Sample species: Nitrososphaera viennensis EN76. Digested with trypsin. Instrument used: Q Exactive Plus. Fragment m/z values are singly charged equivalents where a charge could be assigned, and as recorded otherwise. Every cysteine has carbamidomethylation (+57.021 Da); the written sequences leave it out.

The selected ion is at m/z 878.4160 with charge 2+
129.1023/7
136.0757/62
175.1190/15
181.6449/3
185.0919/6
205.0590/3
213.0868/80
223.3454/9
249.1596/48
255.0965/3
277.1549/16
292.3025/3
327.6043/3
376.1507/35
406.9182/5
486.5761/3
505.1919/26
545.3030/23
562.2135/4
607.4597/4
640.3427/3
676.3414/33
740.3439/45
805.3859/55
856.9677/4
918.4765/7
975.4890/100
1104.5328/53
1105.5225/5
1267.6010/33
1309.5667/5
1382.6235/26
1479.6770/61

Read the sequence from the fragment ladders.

Neutral precursor mass: 1754.817 Da, from m/z 878.4160 at charge 2+.

y-ion ladder, read starting at the C-terminus, from H2O plus a proton (19.018):
y1 175.1190: +156.1012 = R
y(n) 545.3030: +370.1840 = a stretch of undetermined residues
y(n) 676.3414: +131.0384 = M
y(n) 805.3859: +129.0445 = E
y(n) 918.4765: +113.0906 = L/I
y(n) 975.4890: +57.0125 = G
y(n) 1104.5328: +129.0438 = E
y(n) 1267.6010: +163.0682 = Y
y(n) 1382.6235: +115.0225 = D
y(n) 1479.6770: +97.0535 = P
MH+ minus the last y ion: 276.15 = a gap that fits L/I + Y (order open)

These singly charged ions give only part of the sequence: [276.15 Da]PDYEGLEM[370.1840 Da]R. Leu and Ile weigh the same, so both are written L.

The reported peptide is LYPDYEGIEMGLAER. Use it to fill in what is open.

276.15 Da is LY, whose residues add up to 276.147.
370.1840 Da is GLAE, whose residues add up to 370.185.
Its calculated mass is 1754.819 Da, and the precursor gives 1754.817.

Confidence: secure
Peak assignments: 136.0757 = imm(Y), 175.1190 = y1+, 185.0919 = internal-PD-CO, 213.0868 = internal-PD, 249.1596 = a2+, 277.1549 = b2+, 376.1507 = internal-YPD, 505.1919 = internal-PDYE, 545.3030 = y5+, 562.2135 = internal-PDYEG, 676.3414 = y6+, 740.3439 = y13++, 805.3859 = y7+, 918.4765 = y8+, 975.4890 = y9+, 1104.5328 = y10+, 1267.6010 = y11+, 1382.6235 = y12+, 1479.6770 = y13+